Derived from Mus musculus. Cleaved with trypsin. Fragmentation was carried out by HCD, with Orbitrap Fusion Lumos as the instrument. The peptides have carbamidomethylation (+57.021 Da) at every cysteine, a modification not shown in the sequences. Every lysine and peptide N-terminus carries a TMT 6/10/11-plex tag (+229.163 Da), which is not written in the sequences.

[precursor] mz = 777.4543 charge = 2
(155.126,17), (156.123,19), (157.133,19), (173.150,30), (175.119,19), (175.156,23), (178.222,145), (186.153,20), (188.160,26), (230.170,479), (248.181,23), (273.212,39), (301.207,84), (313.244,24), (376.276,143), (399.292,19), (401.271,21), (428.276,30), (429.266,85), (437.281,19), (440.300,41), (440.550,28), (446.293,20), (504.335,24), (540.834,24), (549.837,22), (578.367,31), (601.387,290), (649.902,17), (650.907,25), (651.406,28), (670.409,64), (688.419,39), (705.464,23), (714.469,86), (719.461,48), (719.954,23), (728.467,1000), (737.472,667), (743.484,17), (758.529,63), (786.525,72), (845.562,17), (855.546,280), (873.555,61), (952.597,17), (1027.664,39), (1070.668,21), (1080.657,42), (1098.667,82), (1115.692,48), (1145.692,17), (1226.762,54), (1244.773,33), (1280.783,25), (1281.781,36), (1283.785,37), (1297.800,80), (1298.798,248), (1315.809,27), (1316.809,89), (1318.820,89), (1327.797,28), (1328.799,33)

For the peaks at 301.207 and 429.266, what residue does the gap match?
The difference is 128.059, which corresponds to glutamine (Q), residue mass 128.059.

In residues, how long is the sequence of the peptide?
Peptide length = 7 residues.

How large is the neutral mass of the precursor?
Neutral mass: 1552.894 Da; formula: (m/z − 1.00728) × 2.

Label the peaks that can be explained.
prec-H3PO4 2+ 728.467
tag ion 230.170
y3 601.387
b4-H3PO4 855.546
y1 376.276
b2 429.266
b1 301.207
b3 786.525
y4-H3PO4 670.409
a3 758.529
b6-H3PO4 1080.657
y5-H3PO4 1027.664
a1 273.212
y6-H3PO4 2+ 578.367
b4-H3PO4 2+ 428.276
b6-H3PO4 2+ 540.834
y2 504.335
a2 401.271
b5-H3PO4 952.597

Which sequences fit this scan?
AQKS[Phospho]PQK - 0.99

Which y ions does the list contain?
y1, y2 and y3.